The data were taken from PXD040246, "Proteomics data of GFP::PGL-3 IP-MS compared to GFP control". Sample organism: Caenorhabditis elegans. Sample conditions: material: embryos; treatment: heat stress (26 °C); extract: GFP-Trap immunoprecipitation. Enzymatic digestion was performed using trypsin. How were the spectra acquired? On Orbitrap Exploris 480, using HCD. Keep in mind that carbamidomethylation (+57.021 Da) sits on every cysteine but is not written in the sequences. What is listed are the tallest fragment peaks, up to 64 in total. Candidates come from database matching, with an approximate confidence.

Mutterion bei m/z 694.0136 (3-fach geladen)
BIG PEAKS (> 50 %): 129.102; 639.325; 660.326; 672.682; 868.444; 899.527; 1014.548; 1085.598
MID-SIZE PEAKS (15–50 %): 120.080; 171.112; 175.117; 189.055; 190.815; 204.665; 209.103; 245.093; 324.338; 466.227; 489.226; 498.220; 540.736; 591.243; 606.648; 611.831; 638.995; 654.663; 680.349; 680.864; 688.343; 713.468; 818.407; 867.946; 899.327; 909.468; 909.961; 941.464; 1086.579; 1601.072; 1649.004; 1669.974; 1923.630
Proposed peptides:
* TPM(ox)VFEHHAN(deam)GEVVNLIR | 99%
Precursor mass error: -0.9 ppm | Share of listed intensity explained: 63% | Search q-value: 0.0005 | From protein: Dicer-related helicase (drh-1, G5EDI8) | Location: 1018-1035 | Observed mass: 2079.019 Da
Explained peaks:
m/z 175.117: y1 +R
m/z 713.468: y6
m/z 899.527: y8 +GE
m/z 1014.548: y9 +N(deam)
m/z 1085.598: y10 +A
m/z 611.831: y11++ +H
m/z 680.349: y12++ +H
m/z 818.407: y14++ +FE
m/z 867.946: y15++ +V
m/z 941.464: y16++ +M(ox)
m/z 660.326: y17+++ +P
m/z 498.220: b8++
m/z 909.468: y16-CH4SO++
m/z 489.226: b8-H2O++
m/z 171.112: a2
m/z 672.682: precursor-CH4SO+++
m/z 688.343: precursor-NH3+++
m/z 209.103: internal HA
m/z 245.093: internal PM(ox)
m/z 120.080: imm(F)
m/z 868.444: y15++ isotope